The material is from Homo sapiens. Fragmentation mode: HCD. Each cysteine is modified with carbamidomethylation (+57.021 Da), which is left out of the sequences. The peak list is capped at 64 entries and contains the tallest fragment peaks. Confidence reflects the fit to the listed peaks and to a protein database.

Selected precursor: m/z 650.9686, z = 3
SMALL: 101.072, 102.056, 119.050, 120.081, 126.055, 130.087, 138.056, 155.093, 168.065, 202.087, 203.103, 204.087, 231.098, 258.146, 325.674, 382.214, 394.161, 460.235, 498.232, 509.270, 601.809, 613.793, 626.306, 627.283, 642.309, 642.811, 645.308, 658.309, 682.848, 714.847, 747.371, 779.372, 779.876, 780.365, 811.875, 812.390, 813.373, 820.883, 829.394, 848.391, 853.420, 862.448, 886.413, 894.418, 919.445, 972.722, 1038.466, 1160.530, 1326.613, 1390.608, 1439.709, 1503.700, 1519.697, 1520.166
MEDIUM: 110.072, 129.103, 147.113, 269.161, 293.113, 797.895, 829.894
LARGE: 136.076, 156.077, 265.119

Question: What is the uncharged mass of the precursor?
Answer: 1949.884 Da; that is (m/z − 1.00728) times 3.

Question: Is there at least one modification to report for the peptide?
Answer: Affirmative: oxidation on M7.

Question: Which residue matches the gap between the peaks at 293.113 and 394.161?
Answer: gap=101.048; residue=threonine (T); residue mass=101.048

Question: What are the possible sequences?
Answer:
- YETELAM(+15.99)RQSVENDIH 99%

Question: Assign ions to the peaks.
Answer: 101.072 Q immonium, 102.056 E immonium, 110.072 H immonium, 136.076 Y immonium, 156.077 y1, 203.103 int(ET-CO), 231.098 int(ET), 265.119 a2, 269.161 y2, 293.113 b2, 394.161 b3, 498.232 y4, 626.306 y11-CH4SO^2+, 658.309 y11^2+, 682.848 y12-CH4SO^2+, 714.847 y12^2+, 747.371 y13-CH4SO^2+, 779.372 y13^2+, 779.876 y13^2+ iso1, 797.895 y14-CH4SO^2+, 813.373 y7, 820.883 y14-H2O^2+, 829.894 y14^2+, 894.418 y15^2+, 1503.700 b13-CH4SO

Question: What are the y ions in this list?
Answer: y1, y2, y4, y7, y11, y12, y13, y14 and y15.

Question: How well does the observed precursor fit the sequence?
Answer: m/z calculated: 650.9669. Resulting error: +2.6 ppm.

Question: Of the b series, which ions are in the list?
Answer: b2 and b3.

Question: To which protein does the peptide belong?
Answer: Keratin, type I cytoskeletal 18 (KRT18, P05783), residues 168 to 183.